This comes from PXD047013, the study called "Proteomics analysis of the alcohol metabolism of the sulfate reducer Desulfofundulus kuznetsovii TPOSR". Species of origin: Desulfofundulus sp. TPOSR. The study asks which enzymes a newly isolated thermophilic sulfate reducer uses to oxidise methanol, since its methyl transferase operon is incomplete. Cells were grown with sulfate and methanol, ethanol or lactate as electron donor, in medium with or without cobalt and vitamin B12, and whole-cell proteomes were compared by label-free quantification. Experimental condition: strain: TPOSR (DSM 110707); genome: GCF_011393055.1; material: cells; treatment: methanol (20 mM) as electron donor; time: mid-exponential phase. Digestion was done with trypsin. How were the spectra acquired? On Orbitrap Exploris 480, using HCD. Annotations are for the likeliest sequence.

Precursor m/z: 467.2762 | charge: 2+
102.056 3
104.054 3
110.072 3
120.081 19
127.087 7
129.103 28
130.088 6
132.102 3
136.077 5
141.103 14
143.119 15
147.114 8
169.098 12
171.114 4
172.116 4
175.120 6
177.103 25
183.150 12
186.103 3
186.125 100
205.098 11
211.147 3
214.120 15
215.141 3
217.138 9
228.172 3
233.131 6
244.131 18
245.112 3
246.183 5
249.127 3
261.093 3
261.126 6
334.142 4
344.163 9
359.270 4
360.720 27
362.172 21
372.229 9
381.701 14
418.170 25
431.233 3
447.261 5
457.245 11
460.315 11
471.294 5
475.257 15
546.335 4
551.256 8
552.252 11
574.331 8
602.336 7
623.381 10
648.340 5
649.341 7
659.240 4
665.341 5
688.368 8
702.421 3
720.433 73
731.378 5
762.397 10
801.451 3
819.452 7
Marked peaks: 147.11 (y1 +K), 246.18 (y2 +V), 359.27 (y3 +I), 460.32 (y4 +T), 623.38 (y5 +Y), 720.43 (y6 +P), 360.72 (y6++), 214.12 (b2 +NV), 688.37 (b6), 129.10 (y1-H2O), 130.09 (y1-NH3), 228.17 (y2-H2O), 702.42 (y6-H2O), 186.13 (a2), 344.16 (internal-PYT-H2O), 362.17 (internal-PYT), 475.26 (internal-PYTI), 574.33 (internal-PYTIV), 136.08 (Y immonium)
What it could be:
1. NVPYTIVK | 0.99
Modifications: none | Elemental formula: C44H72N10O12 | Calculated monoisotopic mass: 932.5331 Da | Error: +5.1 ppm | Matched intensity: 51% | Protein match: AAA domain-containing protein (SAMN02745219_02353, A0A1M6IJX8) | Location: 162-169 | Precursor neutral mass: 932.538 Da